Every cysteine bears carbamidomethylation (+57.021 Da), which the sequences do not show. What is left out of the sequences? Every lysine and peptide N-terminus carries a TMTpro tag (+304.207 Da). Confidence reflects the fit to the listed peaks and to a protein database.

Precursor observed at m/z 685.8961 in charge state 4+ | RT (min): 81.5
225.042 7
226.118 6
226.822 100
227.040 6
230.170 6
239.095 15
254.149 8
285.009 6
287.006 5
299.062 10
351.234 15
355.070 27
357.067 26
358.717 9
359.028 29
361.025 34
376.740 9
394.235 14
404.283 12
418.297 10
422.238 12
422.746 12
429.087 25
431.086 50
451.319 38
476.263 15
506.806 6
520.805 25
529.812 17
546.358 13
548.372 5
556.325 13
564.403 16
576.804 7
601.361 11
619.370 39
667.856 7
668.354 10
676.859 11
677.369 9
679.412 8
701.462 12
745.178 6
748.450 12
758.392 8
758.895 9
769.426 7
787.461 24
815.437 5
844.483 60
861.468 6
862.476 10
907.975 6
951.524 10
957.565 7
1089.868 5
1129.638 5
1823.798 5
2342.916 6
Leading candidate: LQPHNEESLYLQGLIHLK (high, 90%)
Modifications: only the fixed ones
Chemical formula: C113[13C]14H204N28[15N]4O34
Precursor error: -0.6 ppm
Intensity explained: 17%
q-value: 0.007
Protein match: Uncharacterized protein (Bd3599, Q6MHF0)
Neutral mass: 2739.555 Da
Order not shown by the fragments: P3-E7, S8-L9, L11-I15
Interpreted peaks: 351.234: y3^2+, 418.297: b1, 451.319: y1, 546.358: b2, 564.403: y2, 576.804: b7^2+, 667.856: b9-H2O^2+, 668.354: b9-H2O^2+ isotope, 676.859: b9^2+, 701.462: y3, 758.392: b10^2+, 758.895: b10^2+ isotope

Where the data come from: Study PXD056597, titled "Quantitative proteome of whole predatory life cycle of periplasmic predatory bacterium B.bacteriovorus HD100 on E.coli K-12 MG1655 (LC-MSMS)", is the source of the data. The analysed material came from Bdellovibrio bacteriovorus HD100. Sample details: strain: HD100 and K-12 MG1655; material: cell pellet; genotype: wild type; medium: Ca/HEPES buffer. Enzyme used for proteolysis: trypsin. MS/MS acquired on Orbitrap Fusion Lumos.